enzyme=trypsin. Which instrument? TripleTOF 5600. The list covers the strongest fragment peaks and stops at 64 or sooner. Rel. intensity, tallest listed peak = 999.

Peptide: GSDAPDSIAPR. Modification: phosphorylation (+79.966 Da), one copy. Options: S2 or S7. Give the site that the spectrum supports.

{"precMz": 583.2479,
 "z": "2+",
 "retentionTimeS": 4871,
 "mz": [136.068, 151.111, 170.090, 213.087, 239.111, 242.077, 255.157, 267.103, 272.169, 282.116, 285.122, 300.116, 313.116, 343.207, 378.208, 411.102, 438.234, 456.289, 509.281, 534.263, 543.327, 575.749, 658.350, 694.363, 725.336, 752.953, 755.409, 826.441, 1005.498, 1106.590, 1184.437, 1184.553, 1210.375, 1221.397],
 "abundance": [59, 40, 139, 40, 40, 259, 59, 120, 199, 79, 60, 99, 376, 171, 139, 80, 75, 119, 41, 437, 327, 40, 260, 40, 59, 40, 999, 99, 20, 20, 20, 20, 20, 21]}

GS[Phospho]DAPDSIAPR, with S2 as the site. y5 at 543.327, y6 at 658.350 and y7 at 755.409 can be explained by S2 but not by S7.

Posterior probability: 0.99
Annotated peaks: 213.087: int PD; 242.077: b3-H3PO4; 272.169: y2; 300.116: int PDS; 313.116: b4-H3PO4; 343.207: y3; 378.208: y7 2+; 456.289: y4; 534.263: parent-H3PO4 2+; 543.327: y5; 658.350: y6; 755.409: y7; 826.441: y8